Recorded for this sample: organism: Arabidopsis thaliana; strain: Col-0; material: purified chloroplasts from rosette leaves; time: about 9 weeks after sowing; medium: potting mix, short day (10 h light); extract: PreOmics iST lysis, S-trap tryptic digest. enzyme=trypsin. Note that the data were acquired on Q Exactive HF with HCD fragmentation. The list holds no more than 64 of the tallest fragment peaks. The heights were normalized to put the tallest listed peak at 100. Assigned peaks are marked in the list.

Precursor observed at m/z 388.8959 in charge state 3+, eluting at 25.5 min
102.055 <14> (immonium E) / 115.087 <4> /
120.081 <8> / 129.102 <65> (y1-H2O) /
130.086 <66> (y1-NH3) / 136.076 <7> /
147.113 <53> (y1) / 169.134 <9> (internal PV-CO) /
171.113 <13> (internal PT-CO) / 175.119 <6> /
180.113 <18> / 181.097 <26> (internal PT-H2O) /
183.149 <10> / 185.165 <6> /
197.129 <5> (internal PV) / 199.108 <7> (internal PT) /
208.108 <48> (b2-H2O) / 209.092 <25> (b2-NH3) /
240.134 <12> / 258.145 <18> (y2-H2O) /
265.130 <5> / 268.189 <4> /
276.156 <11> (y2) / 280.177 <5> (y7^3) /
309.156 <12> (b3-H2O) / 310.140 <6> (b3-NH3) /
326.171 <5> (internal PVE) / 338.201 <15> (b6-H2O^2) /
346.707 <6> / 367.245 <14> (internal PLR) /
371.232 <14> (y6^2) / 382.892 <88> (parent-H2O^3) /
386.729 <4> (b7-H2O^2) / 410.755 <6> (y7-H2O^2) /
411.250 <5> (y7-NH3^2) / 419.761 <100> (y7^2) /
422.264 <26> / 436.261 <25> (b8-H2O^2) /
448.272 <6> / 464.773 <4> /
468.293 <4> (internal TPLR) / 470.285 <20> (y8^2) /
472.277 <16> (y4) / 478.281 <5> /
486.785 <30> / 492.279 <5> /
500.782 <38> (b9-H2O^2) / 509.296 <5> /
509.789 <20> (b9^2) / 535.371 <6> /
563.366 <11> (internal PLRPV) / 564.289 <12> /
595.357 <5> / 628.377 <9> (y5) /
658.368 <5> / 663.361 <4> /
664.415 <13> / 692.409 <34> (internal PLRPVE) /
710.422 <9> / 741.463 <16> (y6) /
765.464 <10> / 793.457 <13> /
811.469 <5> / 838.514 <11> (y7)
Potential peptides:
#1 QPTPLRPVEK	confident
Formula: C52H89N15O15; Intensity explained: 77%; Residues whose order the peaks leave open: Q1-P2, P7-V8